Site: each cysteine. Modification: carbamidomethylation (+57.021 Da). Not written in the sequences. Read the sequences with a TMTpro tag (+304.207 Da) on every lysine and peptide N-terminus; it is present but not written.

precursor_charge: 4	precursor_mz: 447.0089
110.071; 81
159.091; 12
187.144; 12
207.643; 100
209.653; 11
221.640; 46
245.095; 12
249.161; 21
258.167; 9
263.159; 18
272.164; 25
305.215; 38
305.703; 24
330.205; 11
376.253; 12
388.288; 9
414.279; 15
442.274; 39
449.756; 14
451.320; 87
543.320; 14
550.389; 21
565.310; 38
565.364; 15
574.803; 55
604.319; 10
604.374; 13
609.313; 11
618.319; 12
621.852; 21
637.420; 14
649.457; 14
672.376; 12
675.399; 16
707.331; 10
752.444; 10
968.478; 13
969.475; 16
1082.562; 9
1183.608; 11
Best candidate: HTLNQIDSVK, carrying a sodium ion in place of a proton (+21.982 Da) at an undetermined site [strong]
Protein: Alpha-2-HS-glycoprotein (AHSG, P12763); Measured neutral mass: 1784.006 Da
Fragment matches:
451.320	y1
550.389	y2
637.420	y3
565.310	y7++
621.852	y8++
672.376	y9++
442.274	b1
221.640	b1++
543.320	b2
272.164	b2++
449.756	b5++
574.803	b7++
618.319	b8++
263.159	b2-H2O++
609.313	b8-H2O++
414.279	a1
110.071	imm(H)
305.215	tag ion

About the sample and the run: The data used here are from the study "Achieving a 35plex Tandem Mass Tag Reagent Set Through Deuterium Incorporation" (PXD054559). Source organism: Homo sapiens. The sample: material: cells. Proteins were digested with trypsin. The peptide ions were fragmented by HCD.